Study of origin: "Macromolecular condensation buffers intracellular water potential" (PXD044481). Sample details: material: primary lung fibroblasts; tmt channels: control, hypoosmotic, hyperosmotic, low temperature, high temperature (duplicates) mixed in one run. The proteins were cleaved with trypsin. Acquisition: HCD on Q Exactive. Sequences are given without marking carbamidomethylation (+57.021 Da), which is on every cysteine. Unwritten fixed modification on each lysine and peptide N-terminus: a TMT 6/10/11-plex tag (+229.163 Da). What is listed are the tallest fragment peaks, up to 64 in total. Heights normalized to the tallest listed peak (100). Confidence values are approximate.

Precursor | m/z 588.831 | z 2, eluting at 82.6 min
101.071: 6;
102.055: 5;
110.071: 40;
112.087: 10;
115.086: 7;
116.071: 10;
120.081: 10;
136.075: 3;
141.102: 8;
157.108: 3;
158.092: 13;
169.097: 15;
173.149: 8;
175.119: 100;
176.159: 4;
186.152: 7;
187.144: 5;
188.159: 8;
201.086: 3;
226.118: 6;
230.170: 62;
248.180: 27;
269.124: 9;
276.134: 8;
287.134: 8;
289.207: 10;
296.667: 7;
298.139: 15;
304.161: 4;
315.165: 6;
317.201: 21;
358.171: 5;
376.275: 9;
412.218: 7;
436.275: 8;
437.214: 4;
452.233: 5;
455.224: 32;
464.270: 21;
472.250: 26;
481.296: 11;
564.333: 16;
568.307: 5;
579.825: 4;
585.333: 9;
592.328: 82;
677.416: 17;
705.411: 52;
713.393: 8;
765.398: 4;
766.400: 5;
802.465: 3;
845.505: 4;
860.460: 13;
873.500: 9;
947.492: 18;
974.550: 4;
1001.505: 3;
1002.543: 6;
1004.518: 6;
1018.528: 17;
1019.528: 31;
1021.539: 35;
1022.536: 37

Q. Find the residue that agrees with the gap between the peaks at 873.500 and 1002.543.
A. gap=129.043; residue=glutamate (E); residue mass=129.043

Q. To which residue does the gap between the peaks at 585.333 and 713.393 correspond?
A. The two peaks differ by 128.060; this matches glutamine (Q), residue mass 128.059.

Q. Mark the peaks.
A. 101.071 = immonium Q | 102.055 = immonium E | 112.087 = immonium R-NH3 | 120.081 = immonium F | 141.102 = internal-PA-CO | 157.108 = y1-H2O | 158.092 = y1-NH3 | 169.097 = internal-PA | 175.119 = y1 | 201.086 = internal-AE | 230.170 = intact tag | 276.134 = internal-FQ | 287.134 = y2-NH3 | 289.207 = a1 | 298.139 = internal-PAE | 304.161 = y2 | 317.201 = b1 | 358.171 = y3-NH3 | 436.275 = a2 | 455.224 = y4-NH3 | 464.270 = b2 | 472.250 = y4 | 564.333 = a3 | 568.307 = y5-NH3 | 579.825 = prec-H2O^2+ | 585.333 = y5 | 592.328 = b3 | 677.416 = a4 | 705.411 = b4 | 713.393 = y6 | 802.465 = b5 | 845.505 = a6 | 860.460 = y7 | 873.500 = b6 | 974.550 = a7 | 1002.543 = b7

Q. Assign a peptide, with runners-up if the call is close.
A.
1. SFQLPAER: 99%